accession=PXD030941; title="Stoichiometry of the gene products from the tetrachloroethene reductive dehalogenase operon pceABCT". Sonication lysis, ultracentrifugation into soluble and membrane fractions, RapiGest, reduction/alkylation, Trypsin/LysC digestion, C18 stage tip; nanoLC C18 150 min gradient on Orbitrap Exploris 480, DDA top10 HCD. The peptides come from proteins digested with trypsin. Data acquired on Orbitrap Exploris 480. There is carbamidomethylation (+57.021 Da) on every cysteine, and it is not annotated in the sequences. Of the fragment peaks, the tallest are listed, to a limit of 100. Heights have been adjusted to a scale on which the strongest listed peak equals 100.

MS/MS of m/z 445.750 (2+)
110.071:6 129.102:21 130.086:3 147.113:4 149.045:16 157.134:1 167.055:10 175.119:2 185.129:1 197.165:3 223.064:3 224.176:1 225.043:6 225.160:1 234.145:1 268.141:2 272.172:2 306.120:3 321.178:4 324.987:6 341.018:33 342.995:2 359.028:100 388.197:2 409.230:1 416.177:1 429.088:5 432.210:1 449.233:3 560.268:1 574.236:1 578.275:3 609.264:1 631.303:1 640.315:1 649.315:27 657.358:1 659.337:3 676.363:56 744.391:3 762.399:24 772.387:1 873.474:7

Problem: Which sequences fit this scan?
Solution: KLAEQSSK, probability 99%

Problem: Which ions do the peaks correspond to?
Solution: 129.102 y1-H2O; 130.086 y1-NH3; 147.113 y1; 224.176 b2-H2O; 225.160 b2-NH3; 234.145 y2; 321.178 y3; 416.177 int AEQS; 432.210 y4-NH3; 449.233 y4; 560.268 y5-H2O; 578.275 y5; 631.303 y6-H2O; 649.315 y6; 657.358 b6; 744.391 b7; 762.399 y7

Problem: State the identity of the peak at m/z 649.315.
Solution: Identity of m/z 649.315: y6 - the last 6 residues (AEQSSK), charge 1+.

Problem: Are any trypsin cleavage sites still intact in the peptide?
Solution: Total missed: 1 (after K1).

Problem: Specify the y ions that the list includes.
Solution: y1, y2, y3, y4, y5, y6 and y7.

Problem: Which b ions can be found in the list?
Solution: b6 and b7.